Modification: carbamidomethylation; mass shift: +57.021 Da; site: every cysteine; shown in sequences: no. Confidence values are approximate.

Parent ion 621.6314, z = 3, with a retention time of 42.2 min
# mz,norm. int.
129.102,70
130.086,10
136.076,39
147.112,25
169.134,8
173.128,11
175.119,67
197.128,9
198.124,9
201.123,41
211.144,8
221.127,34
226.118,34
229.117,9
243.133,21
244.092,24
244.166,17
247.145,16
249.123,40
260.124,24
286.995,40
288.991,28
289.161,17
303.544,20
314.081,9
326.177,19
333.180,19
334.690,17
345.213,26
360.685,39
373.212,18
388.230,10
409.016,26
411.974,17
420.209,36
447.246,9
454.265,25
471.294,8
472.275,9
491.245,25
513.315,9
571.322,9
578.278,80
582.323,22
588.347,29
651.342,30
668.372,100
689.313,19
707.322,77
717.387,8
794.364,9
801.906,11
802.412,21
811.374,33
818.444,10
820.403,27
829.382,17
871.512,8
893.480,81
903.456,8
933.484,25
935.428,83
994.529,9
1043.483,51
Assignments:
mz,ion
147.112,y1 +K
333.180,y3 +GE
420.209,y4 +S
491.245,y5 +A
578.278,y6 +S
707.322,y7 +E
820.403,y8 +L
935.428,y9 +D
211.144,b2 +LP
454.265,b5 +VGS
582.323,b6 +Q
829.382,b8 +CS
1043.483,b10 +VD
129.102,y1-H2O
130.086,y1-NH3
689.313,y7-H2O
811.374,b8-H2O
Top hit: LPVGSQCSVDLESASGEK
Confidence: 0.99
Modifications: only the fixed ones; Elemental formula: C76H127N21O31S; Calculated monoisotopic mass: 1861.8728 Da; Precursor error: -0.2 ppm; Observed mass: 1861.872 Da; Stretches of unproven order: L1-P2, V3-S5, C7-S8, G16-E17

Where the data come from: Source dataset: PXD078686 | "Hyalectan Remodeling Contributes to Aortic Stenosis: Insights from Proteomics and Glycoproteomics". The sample analysed here came from Homo sapiens. Sample conditions: material: aortic valve leaflet; extract: 4 M guanidine hydrochloride extract (core matrisome), deglycosylated. Proteins were digested with trypsin. These are HCD spectra acquired on Q Exactive HF.